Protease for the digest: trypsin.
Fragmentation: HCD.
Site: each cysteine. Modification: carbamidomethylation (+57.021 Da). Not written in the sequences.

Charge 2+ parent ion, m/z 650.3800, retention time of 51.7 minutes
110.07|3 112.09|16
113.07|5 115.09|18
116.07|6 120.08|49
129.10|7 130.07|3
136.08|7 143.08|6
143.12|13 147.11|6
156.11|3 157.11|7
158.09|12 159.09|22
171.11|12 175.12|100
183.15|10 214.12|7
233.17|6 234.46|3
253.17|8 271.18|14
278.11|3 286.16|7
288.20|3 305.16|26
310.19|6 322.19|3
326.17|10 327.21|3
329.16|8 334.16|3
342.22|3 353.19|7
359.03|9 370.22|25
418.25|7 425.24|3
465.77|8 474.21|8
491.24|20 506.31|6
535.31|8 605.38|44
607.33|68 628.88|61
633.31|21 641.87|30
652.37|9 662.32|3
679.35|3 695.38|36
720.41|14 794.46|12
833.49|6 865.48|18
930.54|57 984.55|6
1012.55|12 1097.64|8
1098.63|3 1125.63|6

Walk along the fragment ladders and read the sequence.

At charge 2+, a precursor m/z of 650.3800 gives a neutral mass of 1298.745 Da.

The y series goes from the C-terminus, and its starting value is water plus a proton (19.018):
y1 175.12: +156.10 = R
y2 288.20: +113.08 = L/I
y4 506.31: +218.11 = a gap, perhaps A + F
y5 605.38: +99.07 = V
y6 720.41: +115.03 = D
y7 833.49: +113.08 = L/I
y8 930.54: +97.05 = P
Delta mass, final y ion to intact peptide (MH+): 369.21 = unidentified residues

b series, read from the N-terminus, beginning at a proton (1.007):
b2 214.12: +213.11 = a gap, perhaps G + R, or N + V
b3 370.22: +156.10 = R
b? 695.38: +325.16 = unidentified residues
b? 865.48: +170.10 = a gap, perhaps A + V, or G + L/I
b? 1012.55: +147.07 = F
b? 1125.63: +113.08 = L/I
Taking water and the last b ion from MH+ leaves 156.11 = R

The complement of y 506.31 lies 71.03 from b 865.48: A

Result: [213.11 Da]RPLDVAFLR, incomplete where a mass is shown. I and L are not distinguished.

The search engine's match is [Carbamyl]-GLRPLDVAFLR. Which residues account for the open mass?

Gap 213.11 -> [Carbamyl]-GL (213.111)
Total: 1298.746 Da calculated, 1298.745 Da from the precursor.

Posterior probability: 99%
Peak identities: 112.09 Imm-R-NH3 | 120.08 Imm-F | 143.12 int VA-CO | 157.11 y1-H2O+ | 158.09 y1-NH3+ | 171.11 int VA | 175.12 y1+ | 214.12 b2+ | 271.18 y2-NH3+ | 288.20 y2+ | 326.17 int PLD | 342.22 a3+ | 353.19 b3-NH3+ | 370.22 b3+ | 418.25 y3-NH3+ | 425.24 int PLDV | 465.77 y8++ | 506.31 y4+ | 535.31 y9-NH3++ | 605.38 y5+ | 641.87 prec-NH3++ | 695.38 b6+ | 720.41 y6+ | 833.49 y7+ | 865.48 b8+ | 930.54 y8+ | 1012.55 b9+ | 1097.64 a10+ | 1125.63 b10+